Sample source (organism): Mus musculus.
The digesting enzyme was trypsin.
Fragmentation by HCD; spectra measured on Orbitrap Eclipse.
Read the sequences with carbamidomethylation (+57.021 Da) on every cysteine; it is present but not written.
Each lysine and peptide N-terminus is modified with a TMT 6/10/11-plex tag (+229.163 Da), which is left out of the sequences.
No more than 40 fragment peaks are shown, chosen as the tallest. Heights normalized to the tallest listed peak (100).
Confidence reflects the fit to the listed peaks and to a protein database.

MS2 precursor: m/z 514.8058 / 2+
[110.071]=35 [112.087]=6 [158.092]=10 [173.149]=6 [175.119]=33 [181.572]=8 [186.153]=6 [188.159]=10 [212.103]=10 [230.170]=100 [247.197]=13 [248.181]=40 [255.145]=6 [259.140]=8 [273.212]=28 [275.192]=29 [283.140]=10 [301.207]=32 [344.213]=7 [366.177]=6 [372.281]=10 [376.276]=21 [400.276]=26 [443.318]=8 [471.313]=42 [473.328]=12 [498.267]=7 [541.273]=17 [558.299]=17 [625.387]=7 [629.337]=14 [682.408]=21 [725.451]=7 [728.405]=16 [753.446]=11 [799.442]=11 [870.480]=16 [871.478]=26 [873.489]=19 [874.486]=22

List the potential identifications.
AVAPGGATR
Probability correct: 99%

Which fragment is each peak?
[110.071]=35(unknown) [112.087]=6(imm R-NH3) [158.092]=10(y1-NH3) [173.149]=6(unknown) [175.119]=33(y1) [181.572]=8(unknown) [186.153]=6(unknown) [188.159]=10(unknown) [212.103]=10(int PGG) [230.170]=100(cleaved tag) [247.197]=13(unknown) [248.181]=40(unknown) [255.145]=6(unknown) [259.140]=8(y2-NH3) [273.212]=28(a1) [275.192]=29(unknown) [283.140]=10(int APGG) [301.207]=32(b1) [344.213]=7(unknown) [366.177]=6(unknown) [372.281]=10(a2) [376.276]=21(unknown) [400.276]=26(b2) [443.318]=8(a3) [471.313]=42(b3) [473.328]=12(unknown) [498.267]=7(unknown) [541.273]=17(y6-NH3) [558.299]=17(y6) [625.387]=7(b5) [629.337]=14(y7) [682.408]=21(b6) [725.451]=7(a7) [728.405]=16(y8) [753.446]=11(b7) [799.442]=11(unknown) [870.480]=16(unknown) [871.478]=26(unknown) [873.489]=19(unknown) [874.486]=22(unknown)

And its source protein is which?
E3 ubiquitin-protein ligase UBR4 (Ubr4, A2AN08), residues 5067 to 5075.